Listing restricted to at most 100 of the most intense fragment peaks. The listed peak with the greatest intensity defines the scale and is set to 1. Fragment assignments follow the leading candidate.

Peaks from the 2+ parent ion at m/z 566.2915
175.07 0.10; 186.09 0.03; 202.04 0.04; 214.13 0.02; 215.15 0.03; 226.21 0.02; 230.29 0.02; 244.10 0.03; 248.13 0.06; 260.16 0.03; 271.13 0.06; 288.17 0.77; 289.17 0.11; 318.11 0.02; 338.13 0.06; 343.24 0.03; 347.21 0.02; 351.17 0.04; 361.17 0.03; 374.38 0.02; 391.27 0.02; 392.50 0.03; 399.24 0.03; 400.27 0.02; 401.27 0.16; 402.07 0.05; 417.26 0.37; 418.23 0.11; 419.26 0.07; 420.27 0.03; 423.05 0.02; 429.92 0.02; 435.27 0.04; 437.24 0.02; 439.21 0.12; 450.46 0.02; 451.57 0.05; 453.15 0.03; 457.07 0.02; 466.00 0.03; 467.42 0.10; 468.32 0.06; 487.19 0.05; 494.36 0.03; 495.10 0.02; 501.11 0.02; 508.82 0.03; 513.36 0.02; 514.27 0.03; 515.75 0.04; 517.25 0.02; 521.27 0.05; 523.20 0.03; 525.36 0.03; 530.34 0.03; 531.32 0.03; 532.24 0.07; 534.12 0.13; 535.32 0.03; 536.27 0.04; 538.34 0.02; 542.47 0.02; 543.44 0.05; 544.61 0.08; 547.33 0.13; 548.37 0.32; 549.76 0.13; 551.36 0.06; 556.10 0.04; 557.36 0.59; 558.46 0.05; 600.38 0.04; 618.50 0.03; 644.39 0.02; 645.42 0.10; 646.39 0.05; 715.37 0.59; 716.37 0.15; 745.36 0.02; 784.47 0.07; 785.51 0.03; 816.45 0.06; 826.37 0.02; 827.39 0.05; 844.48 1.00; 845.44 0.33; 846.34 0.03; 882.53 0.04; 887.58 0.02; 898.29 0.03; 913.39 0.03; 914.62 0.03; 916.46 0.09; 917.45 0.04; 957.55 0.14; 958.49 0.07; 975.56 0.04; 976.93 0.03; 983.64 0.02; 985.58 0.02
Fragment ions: y1 175.07, y2 288.17, y3 417.26, y4 532.24, y5 645.42, y6++ 401.27, b2 202.04, b4 487.19, b5 600.38, b6 715.37, b7 844.48, b8 957.55, b7-H2O 826.37, b7-NH3 827.39, p-H2O++ 557.36, y3 13C 418.23, y5 13C 646.39, b6 13C 716.37, b7 13C 845.44, b8 13C 958.49
Ranking:
  SNERLDELR (confidence 0.99)
Modifications: none | Molecular formula: C45H78N16O18 | Explained intensity: 57% | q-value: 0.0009 | Protein match: 3-deoxy-7-phosphoheptulonate synthase/chorismate mutase (HNR31_000589, A0A7V9Z4D2) | Location: 2-10 | Observed mass: 1130.568 Da | Order taken from the database: S1-N2

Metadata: organism=Thermaerobacillus caldiproteolyticus. The sample: strain: 1A02591; material: culture supernatant (secretome); medium: casein medium (0.3% casein, 0.2% yeast extract, artificial seawater, pH 7.5); time: 12 h growth at 55°C; extract: TCA/acetone precipitated proteins, trypsin digest; genome: JAEILW000000000. The protease here was trypsin. Spectra from LTQ Orbitrap Elite, fragmentation method CID. Low-resolution MS/MS; allow 0.5 m/z on fragment masses.